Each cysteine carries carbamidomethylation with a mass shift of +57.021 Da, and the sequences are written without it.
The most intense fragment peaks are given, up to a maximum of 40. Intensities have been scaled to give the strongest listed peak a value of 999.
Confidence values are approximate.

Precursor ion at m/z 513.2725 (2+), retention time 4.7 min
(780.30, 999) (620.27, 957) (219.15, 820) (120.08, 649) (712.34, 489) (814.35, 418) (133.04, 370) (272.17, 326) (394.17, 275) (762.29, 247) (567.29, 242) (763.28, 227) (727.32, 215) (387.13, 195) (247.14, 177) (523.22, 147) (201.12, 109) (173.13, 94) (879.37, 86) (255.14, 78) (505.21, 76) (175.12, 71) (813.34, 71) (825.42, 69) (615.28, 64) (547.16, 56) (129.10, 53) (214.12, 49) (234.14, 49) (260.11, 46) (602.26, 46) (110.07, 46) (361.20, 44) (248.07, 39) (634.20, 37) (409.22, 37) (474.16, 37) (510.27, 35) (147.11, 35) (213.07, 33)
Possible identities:
1. SLLPSESHR - highly likely
Modifications: none | Formula: C43H72N14O15 | Mass error: +0.3 ppm | Bond coverage: 4 of 8 | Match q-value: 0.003 | Observed mass: 1024.530 Da | Residues the ladder does not order: S1-L2, S5-H8
Marked peaks:
110.07: imm(H)
173.13: a2
175.12: y1
201.12: b2
615.28: y5
712.34: y6
825.42: y7

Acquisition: Protease: trypsin. The measurements were made on Orbitrap Fusion Lumos.